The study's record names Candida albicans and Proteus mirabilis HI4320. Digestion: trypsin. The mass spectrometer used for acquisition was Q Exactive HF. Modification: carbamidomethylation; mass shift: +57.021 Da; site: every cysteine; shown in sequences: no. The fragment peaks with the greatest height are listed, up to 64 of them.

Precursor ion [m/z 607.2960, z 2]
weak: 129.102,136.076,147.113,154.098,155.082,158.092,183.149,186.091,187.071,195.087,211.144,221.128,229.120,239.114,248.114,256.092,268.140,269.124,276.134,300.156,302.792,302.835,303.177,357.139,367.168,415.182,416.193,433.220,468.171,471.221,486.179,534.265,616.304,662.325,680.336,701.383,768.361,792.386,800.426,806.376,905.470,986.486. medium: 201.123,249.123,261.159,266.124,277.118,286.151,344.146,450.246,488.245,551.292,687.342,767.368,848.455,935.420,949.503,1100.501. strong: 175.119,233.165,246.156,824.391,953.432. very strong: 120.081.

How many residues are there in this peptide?
Residue count: 10.

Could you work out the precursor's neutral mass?
The expression (m/z − 1.00728) × 2 evaluates to 1212.577 Da.

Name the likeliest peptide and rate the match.
LFEGSETFQR, confident, 99%

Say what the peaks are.
120.081 (F immonium) | 158.092 (y1-NH3+) | 175.119 (y1+) | 187.071 (internal EG) | 221.128 (internal TF-CO) | 233.165 (a2+) | 249.123 (internal TF) | 261.159 (b2+) | 276.134 (internal FQ) | 277.118 (internal FE) | 286.151 (y2-NH3+) | 303.177 (y2+) | 433.220 (y3-NH3+) | 450.246 (y3+) | 551.292 (y4+) | 662.325 (y5-H2O+) | 680.336 (y5+) | 767.368 (y6+) | 806.376 (y7-H2O+) | 824.391 (y7+) | 935.420 (y8-H2O+) | 953.432 (y8+) | 1100.501 (y9+)

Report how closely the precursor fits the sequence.
Against the calculated m/z of 607.2960, the error is 0.0 ppm.

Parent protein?
ADP-L-glycero-D-manno-heptose-6-epimerase (hldD, B4F132, Proteus mirabilis), residues 200 to 209.